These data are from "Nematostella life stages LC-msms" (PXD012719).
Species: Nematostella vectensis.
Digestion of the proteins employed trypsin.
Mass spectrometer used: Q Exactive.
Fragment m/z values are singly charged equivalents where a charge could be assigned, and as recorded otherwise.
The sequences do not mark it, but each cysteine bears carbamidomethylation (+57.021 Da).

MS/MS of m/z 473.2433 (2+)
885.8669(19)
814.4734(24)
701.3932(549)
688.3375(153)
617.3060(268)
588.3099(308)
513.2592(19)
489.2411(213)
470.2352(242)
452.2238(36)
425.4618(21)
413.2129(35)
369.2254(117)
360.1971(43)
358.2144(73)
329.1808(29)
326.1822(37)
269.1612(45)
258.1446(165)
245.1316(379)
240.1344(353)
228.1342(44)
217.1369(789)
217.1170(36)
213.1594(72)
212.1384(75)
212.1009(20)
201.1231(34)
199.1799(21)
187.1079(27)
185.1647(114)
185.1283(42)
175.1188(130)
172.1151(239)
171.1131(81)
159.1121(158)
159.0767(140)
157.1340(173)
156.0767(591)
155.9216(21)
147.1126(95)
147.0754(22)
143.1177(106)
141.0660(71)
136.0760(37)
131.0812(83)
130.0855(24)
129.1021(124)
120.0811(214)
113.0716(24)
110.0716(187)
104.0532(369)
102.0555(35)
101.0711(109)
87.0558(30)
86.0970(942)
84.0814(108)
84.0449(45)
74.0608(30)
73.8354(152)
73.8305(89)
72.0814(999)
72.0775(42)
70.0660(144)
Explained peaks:
mz,ion
156.08,y1 +H
269.16,y2 +L
326.18,y3 +G
413.21,y4 +S
470.24,y5 +G
617.31,y6 +F
688.34,y7 +A
159.08,b2 +GT
258.14,b3 +V
329.18,b4 +A
452.22,y5-H2O
141.07,b2-H2O
240.13,b3-H2O
131.08,a2
143.12,VA-CO internal
171.11,VA internal
201.12,TV internal
72.08,immonium V
74.06,immonium T
86.10,immonium L/I
110.07,immonium H
120.08,immonium F
Rank 1: GTVAFGSGLH
Conf.: 99%
Mods: none | Molecular formula: C42H64N12O13 | Precursor mass error: +0.5 ppm | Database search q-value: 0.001 | Protein match: Tr-type G domain-containing protein (NEMVEDRAFT_v1g162182, A7RSB9) | Protein positions: 199-208 | Taxon: Nematostella vectensis | Precursor neutral mass: 944.472 Da